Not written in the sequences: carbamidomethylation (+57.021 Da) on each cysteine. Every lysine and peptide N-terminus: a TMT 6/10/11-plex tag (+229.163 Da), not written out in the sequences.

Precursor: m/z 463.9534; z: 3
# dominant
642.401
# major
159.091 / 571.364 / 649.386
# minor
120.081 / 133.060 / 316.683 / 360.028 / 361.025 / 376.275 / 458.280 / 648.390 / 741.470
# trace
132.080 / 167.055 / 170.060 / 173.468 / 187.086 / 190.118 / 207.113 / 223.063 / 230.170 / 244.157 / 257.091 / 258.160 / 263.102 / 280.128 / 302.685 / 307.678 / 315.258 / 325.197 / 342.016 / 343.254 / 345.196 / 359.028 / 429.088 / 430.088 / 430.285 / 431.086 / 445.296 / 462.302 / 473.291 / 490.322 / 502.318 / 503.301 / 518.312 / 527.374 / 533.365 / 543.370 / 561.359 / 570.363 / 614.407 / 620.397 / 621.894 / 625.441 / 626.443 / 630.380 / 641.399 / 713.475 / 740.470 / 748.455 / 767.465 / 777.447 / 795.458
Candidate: DLLAVWSK
Probability correct: 95%
Monoisotopic mass: 1388.8433 Da
Precursor mass error: -3.6 ppm
Matched intensity: 67%
Bonds covered: 6 of 7
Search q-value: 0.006
Source protein: Protein YIP (CTHT_0029930, G0S8H8)
Precursor neutral mass: 1388.838 Da
Annotation: 159.091 -> imm(W); 230.170 -> cleaved tag; 316.683 -> y3-NH3^2+; 325.197 -> y3^2+; 345.196 -> b1; 376.275 -> y1; 430.285 -> a2; 445.296 -> y2-H2O; 458.280 -> b2; 543.370 -> a3; 571.364 -> b3; 614.407 -> a4; 642.401 -> b4; 649.386 -> y3; 713.475 -> a5; 741.470 -> b5; 748.455 -> y4

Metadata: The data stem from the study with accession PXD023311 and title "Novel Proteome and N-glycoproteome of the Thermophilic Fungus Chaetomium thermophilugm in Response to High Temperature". The sample under study is from Thermochaetoides thermophila. Sample conditions: strain: CGMCC 3.17990; material: mycelium; medium: CCM medium; time: 3 days growth; temperature: 30, 50 and 55 °C mixed in one TMT set; fraction: 3. Enzyme: trypsin. Instrument: Q Exactive Plus (fragmentation by HCD).